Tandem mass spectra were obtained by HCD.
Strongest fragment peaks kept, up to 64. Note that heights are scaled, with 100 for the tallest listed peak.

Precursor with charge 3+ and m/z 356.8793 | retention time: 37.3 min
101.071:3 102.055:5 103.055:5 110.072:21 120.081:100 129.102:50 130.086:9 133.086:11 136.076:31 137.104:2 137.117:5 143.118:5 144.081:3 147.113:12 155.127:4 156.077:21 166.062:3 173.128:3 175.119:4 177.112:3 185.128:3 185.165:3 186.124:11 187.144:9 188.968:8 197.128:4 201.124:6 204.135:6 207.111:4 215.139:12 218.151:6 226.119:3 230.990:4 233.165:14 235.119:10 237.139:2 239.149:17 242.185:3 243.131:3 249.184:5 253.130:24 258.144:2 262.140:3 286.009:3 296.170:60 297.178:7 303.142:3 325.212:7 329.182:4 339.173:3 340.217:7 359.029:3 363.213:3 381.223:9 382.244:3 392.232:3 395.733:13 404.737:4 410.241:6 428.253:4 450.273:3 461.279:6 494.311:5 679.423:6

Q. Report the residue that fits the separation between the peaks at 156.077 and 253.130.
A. The observed gap, 97.053, agrees with the residue mass of proline (P), 97.053.

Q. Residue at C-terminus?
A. Histidine, i.e. H.

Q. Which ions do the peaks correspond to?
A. 156.08 y1 +H | 253.13 y2 +P | 381.22 y3 +K | 494.31 y4 +I | 679.42 y6 +GK | 340.22 y6++ | 404.74 y7++ +E | 461.28 y8++ +L | 235.12 y2-H2O | 363.21 y3-H2O | 239.15 y4-NH3++ | 395.73 y7-H2O++ | 233.17 a2 | 428.25 internal LEGK | 102.06 imm(E) | 110.07 imm(H) | 120.08 imm(F)

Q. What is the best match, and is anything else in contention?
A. FLEGKIKPH - very high, 99%

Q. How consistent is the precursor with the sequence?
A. The mass error is +3.1 ppm, as the calculated m/z is 356.8782.